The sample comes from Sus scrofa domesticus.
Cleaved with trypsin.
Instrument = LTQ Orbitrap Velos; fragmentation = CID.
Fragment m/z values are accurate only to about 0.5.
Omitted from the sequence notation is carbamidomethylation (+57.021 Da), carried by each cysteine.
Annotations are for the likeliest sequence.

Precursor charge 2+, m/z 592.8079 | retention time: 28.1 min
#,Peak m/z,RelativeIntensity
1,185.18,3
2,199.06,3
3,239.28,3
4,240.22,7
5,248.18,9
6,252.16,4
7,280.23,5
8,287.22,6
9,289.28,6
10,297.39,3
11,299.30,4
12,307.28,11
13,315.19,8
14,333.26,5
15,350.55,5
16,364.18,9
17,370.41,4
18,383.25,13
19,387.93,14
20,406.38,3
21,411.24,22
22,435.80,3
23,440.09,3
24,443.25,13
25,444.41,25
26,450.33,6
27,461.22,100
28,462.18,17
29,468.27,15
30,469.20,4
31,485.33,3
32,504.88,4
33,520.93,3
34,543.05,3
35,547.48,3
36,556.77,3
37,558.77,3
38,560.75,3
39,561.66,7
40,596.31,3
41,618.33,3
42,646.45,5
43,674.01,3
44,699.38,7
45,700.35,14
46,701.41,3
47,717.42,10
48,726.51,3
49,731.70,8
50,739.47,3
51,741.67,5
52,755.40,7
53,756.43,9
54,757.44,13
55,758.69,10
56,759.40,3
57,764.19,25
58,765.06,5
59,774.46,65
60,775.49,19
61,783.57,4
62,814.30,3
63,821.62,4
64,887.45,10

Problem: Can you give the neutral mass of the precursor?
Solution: In daltons, 1183.601, from (m/z − 1.00728) × 2.

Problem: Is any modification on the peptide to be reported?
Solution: Yes, as follows: cyclisation to pyroglutamate on the N-terminus.

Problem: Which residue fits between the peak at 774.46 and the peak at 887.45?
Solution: The gap amounts to 112.99; the matching residue is leucine or isoleucine (L/I) at residue mass 113.08.

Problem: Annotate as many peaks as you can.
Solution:
* 307.28 = y2 +CK
* 364.18 = y3 +G
* 461.22 = y4 +P
* 717.42 = y6 +QK
* 774.46 = y7 +G
* 387.93 = y7²⁺
* 887.45 = y8 +L
* 444.41 = y8²⁺
* 199.06 = b2 +[Gln->pyro-Glu]-QS
* 411.24 = b4 +VL
* 468.27 = b5 +G
* 596.31 = b6 +Q
* 443.25 = y4-H2O
* 699.38 = y6-H2O
* 700.35 = y6-NH3
* 756.43 = y7-H2O
* 757.44 = y7-NH3
* 280.23 = b3-H2O
* 450.33 = b5-H2O
* 383.25 = a4
* 462.18 = y4+i
* 469.20 = b5+i
* 701.41 = y6-NH3+i
* 775.49 = y7+i

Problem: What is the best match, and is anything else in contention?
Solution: [Gln->pyro-Glu]-QSVLGQKPGCK, secure, 99%

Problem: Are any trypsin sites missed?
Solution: Zero.

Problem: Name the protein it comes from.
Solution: Testis expressed 54 (TEX54, A0A8W4FMD0), residues 98 to 108.

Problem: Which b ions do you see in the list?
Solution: b2, b4, b5 and b6.